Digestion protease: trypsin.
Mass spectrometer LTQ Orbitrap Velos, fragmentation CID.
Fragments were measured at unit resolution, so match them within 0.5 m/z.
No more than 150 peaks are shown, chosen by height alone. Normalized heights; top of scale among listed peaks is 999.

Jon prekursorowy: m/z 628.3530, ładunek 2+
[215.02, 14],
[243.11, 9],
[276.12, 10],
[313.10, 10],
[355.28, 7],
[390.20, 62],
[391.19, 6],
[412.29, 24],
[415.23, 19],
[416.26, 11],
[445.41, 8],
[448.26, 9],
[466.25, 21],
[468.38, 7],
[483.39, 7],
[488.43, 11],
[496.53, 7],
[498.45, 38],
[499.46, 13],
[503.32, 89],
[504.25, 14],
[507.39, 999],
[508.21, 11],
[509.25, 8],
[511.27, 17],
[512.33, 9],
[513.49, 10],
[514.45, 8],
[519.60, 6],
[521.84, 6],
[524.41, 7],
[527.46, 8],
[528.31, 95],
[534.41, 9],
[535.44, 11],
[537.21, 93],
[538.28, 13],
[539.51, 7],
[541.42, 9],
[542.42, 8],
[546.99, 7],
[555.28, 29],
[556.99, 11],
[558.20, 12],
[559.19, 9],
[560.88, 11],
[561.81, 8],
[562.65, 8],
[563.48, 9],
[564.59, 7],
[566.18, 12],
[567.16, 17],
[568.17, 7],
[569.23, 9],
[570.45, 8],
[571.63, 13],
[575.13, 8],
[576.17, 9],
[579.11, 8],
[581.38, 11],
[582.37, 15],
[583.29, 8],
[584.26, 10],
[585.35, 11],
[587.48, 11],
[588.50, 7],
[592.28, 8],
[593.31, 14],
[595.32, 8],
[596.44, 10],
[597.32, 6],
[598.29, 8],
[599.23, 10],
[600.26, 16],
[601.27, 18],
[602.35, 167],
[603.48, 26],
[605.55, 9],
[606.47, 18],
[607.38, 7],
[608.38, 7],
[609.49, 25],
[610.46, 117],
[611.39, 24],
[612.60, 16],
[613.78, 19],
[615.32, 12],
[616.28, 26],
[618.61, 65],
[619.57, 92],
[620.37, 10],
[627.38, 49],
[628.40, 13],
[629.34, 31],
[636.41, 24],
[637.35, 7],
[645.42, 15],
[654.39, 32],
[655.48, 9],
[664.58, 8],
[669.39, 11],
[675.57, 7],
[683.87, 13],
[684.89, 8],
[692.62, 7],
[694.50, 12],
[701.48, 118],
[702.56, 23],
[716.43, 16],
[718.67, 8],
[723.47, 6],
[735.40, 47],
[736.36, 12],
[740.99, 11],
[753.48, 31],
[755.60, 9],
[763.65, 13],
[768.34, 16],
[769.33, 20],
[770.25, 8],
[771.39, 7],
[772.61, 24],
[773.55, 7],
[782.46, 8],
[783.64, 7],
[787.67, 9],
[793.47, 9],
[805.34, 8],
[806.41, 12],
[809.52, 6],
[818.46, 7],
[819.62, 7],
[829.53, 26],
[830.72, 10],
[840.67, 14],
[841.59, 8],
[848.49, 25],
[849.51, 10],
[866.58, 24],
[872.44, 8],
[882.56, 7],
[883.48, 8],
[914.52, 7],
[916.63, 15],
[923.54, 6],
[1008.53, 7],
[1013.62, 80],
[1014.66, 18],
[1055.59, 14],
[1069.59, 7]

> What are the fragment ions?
[(390.20, "y3"), (503.32, "y4"), (602.35, "y5"), (701.48, "y6"), (772.61, "y7"), (829.53, "y8"), (1013.62, "y10"), (507.39, "y10²⁺"), (555.28, "b6"), (654.39, "b7"), (753.48, "b8"), (866.58, "b9"), (498.45, "y10-H2O²⁺"), (466.25, "b5-H2O"), (537.21, "b6-H2O"), (636.41, "b7-H2O"), (735.40, "b8-H2O"), (848.49, "b9-H2O"), (619.57, "parent-H2O²⁺"), (391.19, "y3 13C"), (504.25, "y4 13C"), (538.28, "b6-H2O 13C"), (603.48, "y5 13C"), (637.35, "b7-H2O 13C"), (655.48, "b7 13C"), (702.56, "y6 13C"), (736.36, "b8-H2O 13C"), (773.55, "y7 13C"), (830.72, "y8 13C"), (849.51, "b9-H2O 13C"), (1014.66, "y10 13C")]

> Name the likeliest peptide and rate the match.
ELPSGAVVINTR
Posterior probability: 99%

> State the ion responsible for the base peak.
m/z 507.39: y10²⁺, the last 10 residues (PSGAVVINTR), charge 2+.